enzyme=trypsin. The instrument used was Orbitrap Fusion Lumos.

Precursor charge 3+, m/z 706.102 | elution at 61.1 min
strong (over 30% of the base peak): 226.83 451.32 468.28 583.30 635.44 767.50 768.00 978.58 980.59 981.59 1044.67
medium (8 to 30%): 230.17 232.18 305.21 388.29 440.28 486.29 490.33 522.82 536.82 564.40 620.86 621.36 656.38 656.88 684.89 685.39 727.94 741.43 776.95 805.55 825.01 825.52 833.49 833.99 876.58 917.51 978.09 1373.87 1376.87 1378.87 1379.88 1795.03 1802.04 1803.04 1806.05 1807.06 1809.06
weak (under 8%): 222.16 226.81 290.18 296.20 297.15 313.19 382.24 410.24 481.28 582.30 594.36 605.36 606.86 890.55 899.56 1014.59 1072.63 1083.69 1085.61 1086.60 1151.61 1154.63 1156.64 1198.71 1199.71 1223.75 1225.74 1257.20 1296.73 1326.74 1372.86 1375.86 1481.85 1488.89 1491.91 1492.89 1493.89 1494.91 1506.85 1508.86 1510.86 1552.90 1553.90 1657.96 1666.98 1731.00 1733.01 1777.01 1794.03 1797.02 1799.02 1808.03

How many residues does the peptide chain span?
12 residues.

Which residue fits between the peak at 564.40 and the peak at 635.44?
The interval measures 71.04 and matches alanine (A), residue mass 71.04.

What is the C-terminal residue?
Residue: lysine (K).

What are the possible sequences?
1. [+304.2071]-YN[+0.9840]GK[+304.2071]PAAGIAIK[+304.2071] (high)

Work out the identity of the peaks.
297.15 int. PAAG; 305.21 cleaved tag; 313.19 int. AAGI; 410.24 int. PAAGI; 440.28 a1; 451.32 y1; 468.28 b1; 481.28 int. PAAGIA; 490.33 int. GK[+304.2071]; 536.82 b4^2; 564.40 y2; 583.30 b2; 605.36 int. N[+0.9840]GK[+304.2071]; 620.86 b6^2; 621.36 b6^2 13C; 635.44 y3; 656.38 b7^2; 656.88 b7^2 13C; 684.89 b8^2; 685.39 b8^2 13C; 741.43 b9^2; 767.50 y10^2; 768.00 y10^2 13C; 776.95 b10^2; 805.55 y5; 825.01 y11^2; 825.52 y11^2 13C; 833.49 b11^2; 833.99 b11^2 13C; 876.58 y6; 1044.67 y8; 1072.63 b4; 1481.85 b9; 1552.90 b10; 1553.90 b10 13C